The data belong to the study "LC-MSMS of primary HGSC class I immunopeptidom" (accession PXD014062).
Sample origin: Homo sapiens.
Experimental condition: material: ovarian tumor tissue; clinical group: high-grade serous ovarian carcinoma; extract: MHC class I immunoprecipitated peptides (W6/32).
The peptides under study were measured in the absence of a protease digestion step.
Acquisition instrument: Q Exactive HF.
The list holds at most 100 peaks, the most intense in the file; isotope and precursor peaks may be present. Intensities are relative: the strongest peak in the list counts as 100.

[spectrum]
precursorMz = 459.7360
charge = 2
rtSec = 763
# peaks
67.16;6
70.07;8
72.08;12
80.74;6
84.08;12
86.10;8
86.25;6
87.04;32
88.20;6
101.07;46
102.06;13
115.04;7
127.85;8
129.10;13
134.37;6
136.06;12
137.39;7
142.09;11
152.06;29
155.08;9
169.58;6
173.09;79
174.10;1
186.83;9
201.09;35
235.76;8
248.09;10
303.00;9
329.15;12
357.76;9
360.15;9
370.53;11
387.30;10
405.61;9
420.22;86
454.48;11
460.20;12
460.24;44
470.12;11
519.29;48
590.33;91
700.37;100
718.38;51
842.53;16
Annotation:
420.22 → y4
519.29 → y5 +V
590.33 → y6 +A
718.38 → y7 +Q
201.09 → b2 +AE
329.15 → b3 +Q
700.37 → y7-H2O
173.09 → a2
72.08 → immonium V
101.07 → immonium Q
102.06 → immonium E
174.10 → a2 isotope
Putative IDs:
1. AEQAVSRSA (prob. 99%)
Formula: C36H63N13O15
Intensity explained: 61%
Cleavages seen: 4 of 8
Protein match: Proline-serine-threonine phosphatase-interacting protein 2 (PSTPIP2, Q9H939)
Position in protein: 154-162
Taxon: Homo sapiens
Observed mass: 917.457 Da